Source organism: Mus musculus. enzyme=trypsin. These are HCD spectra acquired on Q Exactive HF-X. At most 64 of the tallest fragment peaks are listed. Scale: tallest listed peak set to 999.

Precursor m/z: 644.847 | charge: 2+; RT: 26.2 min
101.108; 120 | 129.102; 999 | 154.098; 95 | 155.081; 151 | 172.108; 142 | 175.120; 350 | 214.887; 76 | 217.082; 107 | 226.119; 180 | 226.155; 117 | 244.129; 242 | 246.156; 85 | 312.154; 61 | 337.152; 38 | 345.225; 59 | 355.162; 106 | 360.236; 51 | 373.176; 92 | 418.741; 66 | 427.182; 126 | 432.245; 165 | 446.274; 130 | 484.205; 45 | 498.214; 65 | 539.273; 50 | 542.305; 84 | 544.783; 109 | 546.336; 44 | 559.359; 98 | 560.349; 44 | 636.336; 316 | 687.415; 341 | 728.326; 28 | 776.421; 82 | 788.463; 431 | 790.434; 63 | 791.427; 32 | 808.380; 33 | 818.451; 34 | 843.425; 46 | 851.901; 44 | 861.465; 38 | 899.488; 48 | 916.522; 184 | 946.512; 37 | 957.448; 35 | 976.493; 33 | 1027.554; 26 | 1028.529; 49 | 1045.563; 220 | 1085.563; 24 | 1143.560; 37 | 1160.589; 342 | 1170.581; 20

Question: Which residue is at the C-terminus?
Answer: Arginine, R.

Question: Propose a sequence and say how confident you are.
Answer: KDEQTGAITVAR
Certainty: 99%

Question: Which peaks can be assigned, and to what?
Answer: y1 (175.120) | y2 (246.156) | y3 (345.225) | y4 (446.274) | y5 (559.359) | y7 (687.415) | y8 (788.463) | y9 (916.522) | y10 (1045.563) | y11 (1160.589) | b2 (244.129) | b3 (373.176) | b8 (843.425) | y9-17 (899.488) | y10-18 (1027.554) | y10-17 (1028.529) | y11-17 (1143.560) | b2-18 (226.119) | b3-18 (355.162) | b4-17 (484.205) | a1 (101.108) | precursor-17(2+) (636.336)

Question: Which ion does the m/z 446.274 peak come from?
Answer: The peak at m/z 446.274 belongs to y4, i.e. the last 4 residues (TVAR), charge 1+.

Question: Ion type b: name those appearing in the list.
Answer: b2, b3 and b8.

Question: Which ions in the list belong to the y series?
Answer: y1, y2, y3, y4, y5, y7, y8, y9, y10 and y11.